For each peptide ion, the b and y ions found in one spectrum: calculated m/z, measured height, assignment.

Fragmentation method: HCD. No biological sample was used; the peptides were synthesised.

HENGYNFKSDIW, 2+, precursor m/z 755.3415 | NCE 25
- 205.097  1200 "y1"
- 267.109  4199 "b2"
- 318.181  1200 "y2"
- 381.152  700 "b3"
- 438.173  300 "b4"
- 495.725  300 "b8++"
- 520.240  400 "y4"
- 539.241  800 "b9++"
- 596.755  7900 "b10++"
- 601.237  1400 "b5"
- 648.335  900 "y5"
- 653.297  9999 "b11++"
- 715.279  1700 "b6"
- 795.404  500 "y6"
- 862.348  3798 "b7"
- 909.446  600 "y7"
- 990.443  2300 "b8"
- 1072.510  300 "y8"
- 1077.475  300 "b9"
- 1129.531  700 "y9"
- 1192.502  1400 "b10"
- 1243.574  3000 "y10"
- 1305.586  900 "b11"
- 1372.617  1200 "y11"

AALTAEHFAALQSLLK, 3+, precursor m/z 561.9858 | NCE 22
- 143.081  3601 "b2"
- 147.113  300 "y1"
- 187.144  200 "y3++"
- 256.166  1600 "b3"
- 260.197  200 "y2"
- 351.231  200 "y6++"
- 357.213  700 "b4"
- 386.750  200 "y7++"
- 421.214  200 "b8++"
- 428.250  100 "b5"
- 456.732  400 "b9++"
- 460.313  300 "y4"
- 492.251  300 "b10++"
- 548.793  100 "b11++"
- 564.332  400 "y10++"
- 588.372  600 "y5"
- 628.854  900 "y11++"
- 664.372  3401 "y12++"
- 701.456  400 "y6"
- 714.896  9901 "y13++"
- 771.438  9999 "y14++"
- 806.956  1200 "y15++"
- 841.420  100 "b8"
- 843.530  200 "y8"
- 983.495  200 "b10"
- 990.598  100 "y9"

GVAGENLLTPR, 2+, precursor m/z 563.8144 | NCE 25
- 157.097  5800 "b2"
- 175.119  400 "y1"
- 228.134  2900 "b3"
- 272.172  7099 "y2"
- 285.156  800 "b4"
- 357.219  200 "y6++"
- 373.219  9999 "y3"
- 414.198  1100 "b5"
- 421.740  300 "y7++"
- 450.251  200 "y8++"
- 485.769  4699 "y9++"
- 486.303  6498 "y4"
- 528.241  300 "b6"
- 535.304  300 "y10++"
- 599.388  2300 "y5"
- 641.325  1000 "b7"
- 713.430  4599 "y6"
- 754.409  1000 "b8"
- 842.473  1500 "y7"
- 855.457  800 "b9"
- 899.495  5898 "y8"
- 952.510  100 "b10"
- 970.532  6098 "y9"

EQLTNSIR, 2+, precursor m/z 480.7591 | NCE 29
- 175.119  1500 "y1"
- 258.108  2199 "b2"
- 288.203  700 "y2"
- 295.666  300 "y5++"
- 352.208  500 "y6++"
- 371.193  300 "b3"
- 375.235  2600 "y3"
- 489.278  5600 "y4"
- 590.326  9999 "y5"
- 703.410  7900 "y6"